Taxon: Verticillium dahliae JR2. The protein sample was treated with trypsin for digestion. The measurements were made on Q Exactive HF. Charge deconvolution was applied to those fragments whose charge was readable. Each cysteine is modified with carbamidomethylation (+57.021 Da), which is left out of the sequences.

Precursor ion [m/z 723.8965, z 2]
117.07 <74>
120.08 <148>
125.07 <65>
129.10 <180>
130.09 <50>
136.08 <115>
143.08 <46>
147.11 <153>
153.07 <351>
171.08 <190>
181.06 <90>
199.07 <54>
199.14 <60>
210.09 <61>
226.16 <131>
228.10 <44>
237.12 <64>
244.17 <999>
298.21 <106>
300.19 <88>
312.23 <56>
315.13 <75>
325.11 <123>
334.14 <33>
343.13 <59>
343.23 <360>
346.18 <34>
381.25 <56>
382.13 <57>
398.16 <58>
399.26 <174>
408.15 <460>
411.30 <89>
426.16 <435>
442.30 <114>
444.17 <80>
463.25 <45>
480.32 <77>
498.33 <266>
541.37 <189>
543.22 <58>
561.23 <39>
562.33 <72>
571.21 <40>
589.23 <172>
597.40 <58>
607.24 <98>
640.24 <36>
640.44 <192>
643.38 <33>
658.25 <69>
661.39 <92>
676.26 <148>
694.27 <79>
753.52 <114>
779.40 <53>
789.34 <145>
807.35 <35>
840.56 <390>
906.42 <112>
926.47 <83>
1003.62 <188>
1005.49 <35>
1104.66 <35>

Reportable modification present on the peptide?
Yes, it carries cyclisation to pyroglutamate on the N-terminus.

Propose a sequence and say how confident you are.
1. (-17.03)-QSGSTYSLVVVVPK (99%)

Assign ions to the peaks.
y(1)-H2O at 129.10 | y(1)-NH3 at 130.09 | imm Y at 136.08 | y(1) at 147.11 | a(2) at 171.08 | b(2)-H2O at 181.06 | b(2) at 199.07 | int(VV) at 199.14 | y(2)-H2O at 226.16 | a(3) at 228.10 | y(2) at 244.17 | int(VVV) at 298.21 | int(SLV) at 300.19 | int(LVV) at 312.23 | a(4) at 315.13 | b(4)-H2O at 325.11 | b(4) at 343.13 | y(3) at 343.23 | int(SLVV) at 399.26 | int(LVVV) at 411.30 | b(5)-H2O at 426.16 | y(4) at 442.30 | b(5) at 444.17 | int(YSLV) at 463.25 | y(5) at 541.37 | b(6)-H2O at 589.23 | b(6) at 607.24 | y(6) at 640.44 | b(7)-H2O at 676.26 | b(7) at 694.27 | y(7) at 753.52 | b(8)-H2O at 789.34 | b(8) at 807.35 | y(8) at 840.56 | b(9) at 906.42 | y(9) at 1003.62 | b(10) at 1005.49 | y(10) at 1104.66

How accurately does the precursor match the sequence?
The calculated m/z is 723.8956, so the error is +1.3 ppm.

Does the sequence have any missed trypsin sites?
No missed sites.

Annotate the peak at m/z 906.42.
For m/z 906.42, the assignment is b(9): the first 9 residues (QSGSTYSLV), charge 1+.

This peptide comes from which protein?
CENP-V/GFA domain-containing protein (BJF96_g9300, A0A2J8DU20), residues 35 to 48.